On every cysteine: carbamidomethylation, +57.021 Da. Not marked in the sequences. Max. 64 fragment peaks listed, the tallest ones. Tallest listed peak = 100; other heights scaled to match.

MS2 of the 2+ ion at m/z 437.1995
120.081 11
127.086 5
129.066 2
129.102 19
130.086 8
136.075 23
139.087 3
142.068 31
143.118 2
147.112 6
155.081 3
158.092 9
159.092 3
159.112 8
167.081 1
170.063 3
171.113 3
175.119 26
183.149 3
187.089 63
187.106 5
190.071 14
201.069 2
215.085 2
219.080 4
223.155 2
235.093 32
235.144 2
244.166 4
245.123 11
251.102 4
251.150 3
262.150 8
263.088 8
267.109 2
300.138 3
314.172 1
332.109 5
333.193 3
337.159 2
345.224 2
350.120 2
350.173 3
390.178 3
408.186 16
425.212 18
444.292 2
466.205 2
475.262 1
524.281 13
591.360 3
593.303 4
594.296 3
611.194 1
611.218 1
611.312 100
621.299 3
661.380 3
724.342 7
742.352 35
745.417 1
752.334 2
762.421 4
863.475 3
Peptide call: MMSVYSR, 99%
Mods: none | Chemical formula: C36H60N10O11S2 | Theoretical neutral mass: 872.3884 Da | Bonds covered: 6 of 6 | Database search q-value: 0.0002 | Protein match: Integrator complex subunit 7 (Ints7, Q7TQK1) | Protein positions: 748-754 | Residues the ladder does not order: none
Marked peaks:
120.081 11 ?
127.086 5 ?
129.066 2 ?
129.102 19 ?
130.086 8 ?
136.075 23 imm. Y
139.087 3 ?
142.068 31 ?
143.118 2 ?
147.112 6 ?
155.081 3 ?
158.092 9 y1-17
159.092 3 ?
159.112 8 internal SV-28
167.081 1 ?
170.063 3 ?
171.113 3 ?
175.119 26 y1
183.149 3 ?
187.089 63 ?
187.106 5 internal SV
190.071 14 ?
201.069 2 internal MS-18
215.085 2 ?
219.080 4 internal MS
223.155 2 ?
235.093 32 a2
235.144 2 ?
244.166 4 ?
245.123 11 y2-17
251.102 4 internal YS
251.150 3 ?
262.150 8 y2
263.088 8 b2
267.109 2 ?
300.138 3 ?
314.172 1 ?
332.109 5 b3-18
333.193 3 ?
337.159 2 ?
345.224 2 ?
350.120 2 b3
350.173 3 internal SVY
390.178 3 ?
408.186 16 y3-17
425.212 18 y3
444.292 2 ?
466.205 2 ?
475.262 1 ?
524.281 13 y4
591.360 3 ?
593.303 4 y5-18
594.296 3 ?
611.194 1 ?
611.218 1 ?
611.312 100 y5
621.299 3 ?
661.380 3 ?
724.342 7 y6-18
742.352 35 y6
745.417 1 ?
752.334 2 ?
762.421 4 ?
863.475 3 ?

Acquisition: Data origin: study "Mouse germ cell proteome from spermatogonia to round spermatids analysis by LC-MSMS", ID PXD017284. Sample species: Mus musculus. Sample details: material: male germ cells; fraction: fraction 4. Cleaved with trypsin. Measured on Q Exactive HF (HCD).